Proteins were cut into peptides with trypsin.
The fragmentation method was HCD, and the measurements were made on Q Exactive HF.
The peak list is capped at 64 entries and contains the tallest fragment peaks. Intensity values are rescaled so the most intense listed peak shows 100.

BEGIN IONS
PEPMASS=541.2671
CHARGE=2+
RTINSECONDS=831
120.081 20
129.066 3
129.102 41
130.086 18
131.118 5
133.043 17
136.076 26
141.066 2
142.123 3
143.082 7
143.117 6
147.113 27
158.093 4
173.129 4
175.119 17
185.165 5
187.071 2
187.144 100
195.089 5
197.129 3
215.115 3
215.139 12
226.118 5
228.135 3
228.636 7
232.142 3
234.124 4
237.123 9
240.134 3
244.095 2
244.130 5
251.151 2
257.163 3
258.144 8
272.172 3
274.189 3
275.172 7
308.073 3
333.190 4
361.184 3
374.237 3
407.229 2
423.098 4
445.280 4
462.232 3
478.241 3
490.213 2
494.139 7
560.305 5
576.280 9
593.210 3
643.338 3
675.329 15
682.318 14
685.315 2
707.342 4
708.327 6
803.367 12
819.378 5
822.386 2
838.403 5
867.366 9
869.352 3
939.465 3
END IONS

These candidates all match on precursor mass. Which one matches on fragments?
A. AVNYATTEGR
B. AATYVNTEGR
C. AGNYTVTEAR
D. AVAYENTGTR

B. b and y ions matched: 4 for A, 9 for B, 3 for C and 2 for D.

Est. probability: 0.99
Explained peaks: 175.119 y1 | 232.142 y2 | 361.184 y3 | 462.232 y4 | 576.280 y5 | 838.403 y7 | 939.465 y8 | 143.082 b2 | 244.130 b3 | 158.093 y1-NH3 | 215.115 y2-NH3 | 226.118 b3-H2O | 136.076 immonium Y